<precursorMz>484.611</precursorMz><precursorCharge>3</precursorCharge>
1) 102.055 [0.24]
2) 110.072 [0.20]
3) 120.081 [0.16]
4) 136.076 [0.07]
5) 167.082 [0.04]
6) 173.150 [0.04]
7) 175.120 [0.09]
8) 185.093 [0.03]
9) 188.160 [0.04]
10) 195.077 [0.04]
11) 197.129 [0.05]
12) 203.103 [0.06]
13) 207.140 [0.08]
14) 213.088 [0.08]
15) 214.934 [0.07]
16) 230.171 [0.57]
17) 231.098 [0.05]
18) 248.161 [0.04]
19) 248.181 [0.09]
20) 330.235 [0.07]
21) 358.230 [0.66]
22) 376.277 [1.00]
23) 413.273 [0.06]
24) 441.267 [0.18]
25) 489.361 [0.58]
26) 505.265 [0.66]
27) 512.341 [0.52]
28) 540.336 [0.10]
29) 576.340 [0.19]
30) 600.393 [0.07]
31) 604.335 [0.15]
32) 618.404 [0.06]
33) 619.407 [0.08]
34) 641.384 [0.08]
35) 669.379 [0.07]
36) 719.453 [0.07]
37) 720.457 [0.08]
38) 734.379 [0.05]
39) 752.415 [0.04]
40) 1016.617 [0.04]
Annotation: 102.055 [imm(E)] | 203.103 [int(ET-CO)] | 213.088 [int(ET-H2O)] | 230.171 [cleaved tag] | 231.098 [int(ET)] | 330.235 [a1] | 358.230 [b1] | 376.277 [y1] | 441.267 [b2-CH4SO] | 489.361 [y2] | 505.265 [b2] | 540.336 [b3-CH4SO] | 576.340 [a3] | 600.393 [y3-H2O] | 604.335 [b3] | 618.404 [y3] | 669.379 [b4-CH4SO] | 719.453 [y4]
Sequence: (+229.16)-QM(+15.99)VETELK(+229.16)
Probability correct: 99%
Chemical formula: C57[13C]8H112N12[15N]2O20S
Monoisotopic mass: 1450.8107 Da
Explained intensity: 71%
Bonds covered: 7 of 7
Protein's organism: Homo sapiens

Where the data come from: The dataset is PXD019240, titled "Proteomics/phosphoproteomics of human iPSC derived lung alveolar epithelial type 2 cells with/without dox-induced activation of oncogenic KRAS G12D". The biological material was derived from Homo sapiens. Sample details: strain: iPSC line with NKX2-1 GFP and SFTPC tdTomato reporters; material: iPSC-derived alveolar epithelial type 2 cells; genotype: doxycycline-inducible KRAS G12D in AAVS1; extract: whole proteome; tmt mix: doxycycline vs vehicle. Digestion of the proteins employed trypsin. Instrument = Q Exactive HF-X. Fragment m/z values are singly charged equivalents where a charge could be assigned, and as recorded otherwise.